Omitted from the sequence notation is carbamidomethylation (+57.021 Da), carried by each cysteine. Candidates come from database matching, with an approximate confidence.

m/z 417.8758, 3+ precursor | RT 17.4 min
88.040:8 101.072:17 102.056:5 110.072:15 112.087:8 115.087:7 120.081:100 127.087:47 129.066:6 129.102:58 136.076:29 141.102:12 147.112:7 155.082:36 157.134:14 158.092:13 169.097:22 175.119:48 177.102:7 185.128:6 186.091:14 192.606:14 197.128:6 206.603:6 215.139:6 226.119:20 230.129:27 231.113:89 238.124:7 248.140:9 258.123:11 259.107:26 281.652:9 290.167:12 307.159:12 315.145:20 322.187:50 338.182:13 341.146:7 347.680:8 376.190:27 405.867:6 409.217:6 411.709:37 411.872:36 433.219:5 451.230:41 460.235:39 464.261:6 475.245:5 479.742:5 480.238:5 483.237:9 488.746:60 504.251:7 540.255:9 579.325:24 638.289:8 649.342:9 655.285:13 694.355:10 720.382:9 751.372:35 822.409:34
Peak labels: y1 +R (175.119); y2 +F (322.187); y3 +E (451.230); y3^2 (226.119); y4 +K (579.325); y4^2 (290.167); y5 +D (694.355); y5^2 (347.680); y6 +G (751.372); y6^2 (376.190); y7 +A (822.409); y7^2 (411.709); y8^2 +P (460.235); y8^3 (307.159); y9^2 +G (488.746); y1-NH3 (158.092); y3-H2O (433.219); y4-NH3^2 (281.652); y9-H2O^2 (479.742); y9-NH3^2 (480.238); b2-H2O (258.123); b2-NH3 (259.107); b3-H2O (315.145); b5-H2O (483.237); b6-H2O (540.255); b7-H2O (655.285); a1 (101.072); a2 (248.140); parent-H2O^3 (411.872); internal-GP-CO (127.087); internal-AG (129.066); internal-PA-CO (141.102); internal-GP (155.082); internal-PA (169.097); internal-PAGD (341.146); imm(D) (88.040); imm(E) (102.056); imm(R-NH3) (112.087); imm(F) (120.081)
Candidates, best first:
- QFGPAGDKEFR (99%)
Modified residues: none | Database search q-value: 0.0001 | Protein: acyl-CoA oxidase (MXAN_6432, Q1CYG7) | Location: 348-358 | Precursor neutral mass: 1250.606 Da

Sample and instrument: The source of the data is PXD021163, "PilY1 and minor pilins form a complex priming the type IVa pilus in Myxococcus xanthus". Sample organism: Myxococcus xanthus DK 1622. Experimental condition: strain: DK1622 derivative. The digestion used trypsin. The instrument was Q Exactive.